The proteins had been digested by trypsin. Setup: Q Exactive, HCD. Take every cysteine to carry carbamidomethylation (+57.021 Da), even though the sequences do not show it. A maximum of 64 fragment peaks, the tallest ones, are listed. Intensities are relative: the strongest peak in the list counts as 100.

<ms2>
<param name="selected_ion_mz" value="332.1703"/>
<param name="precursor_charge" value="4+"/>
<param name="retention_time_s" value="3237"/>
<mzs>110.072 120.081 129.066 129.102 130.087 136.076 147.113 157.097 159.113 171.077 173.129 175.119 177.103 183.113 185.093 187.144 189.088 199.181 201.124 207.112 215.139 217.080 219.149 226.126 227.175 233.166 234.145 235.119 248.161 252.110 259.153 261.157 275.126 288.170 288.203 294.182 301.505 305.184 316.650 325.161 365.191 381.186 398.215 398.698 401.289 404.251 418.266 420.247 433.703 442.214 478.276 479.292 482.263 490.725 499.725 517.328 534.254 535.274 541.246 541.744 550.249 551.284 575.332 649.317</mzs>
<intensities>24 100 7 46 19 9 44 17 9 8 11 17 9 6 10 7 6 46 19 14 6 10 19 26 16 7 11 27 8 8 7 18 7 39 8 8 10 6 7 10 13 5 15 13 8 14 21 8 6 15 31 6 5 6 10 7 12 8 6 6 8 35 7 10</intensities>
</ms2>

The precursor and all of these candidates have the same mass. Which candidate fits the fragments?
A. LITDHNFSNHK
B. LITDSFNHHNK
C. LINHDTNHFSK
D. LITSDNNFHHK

B
b and y ion matches: 6 for A, 11 for B, 5 for C and 5 for D.

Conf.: 99%
Ions assigned:
- 147.113: y1 +K
- 261.157: y2 +N
- 398.215: y3 +H
- 535.274: y4 +H
- 649.317: y5 +N
- 325.161: y5(2+)
- 398.698: y6(2+) +F
- 442.214: y7(2+) +S
- 499.725: y8(2+) +D
- 550.249: y9(2+) +T
- 227.175: b2 +LI
- 129.102: y1-H2O
- 130.087: y1-NH3
- 381.186: y3-NH3
- 316.650: y5-NH3(2+)
- 433.703: y7-NH3(2+)
- 490.725: y8-H2O(2+)
- 541.246: y9-H2O(2+)
- 199.181: a2
- 187.144: IT-CO internal
- 189.088: TD-CO internal
- 215.139: IT internal
- 217.080: TD internal
- 252.110: NH internal
- 275.126: HH internal
- 110.072: imm. H
- 120.081: imm. F
- 541.744: y9-H2O(2+) 13C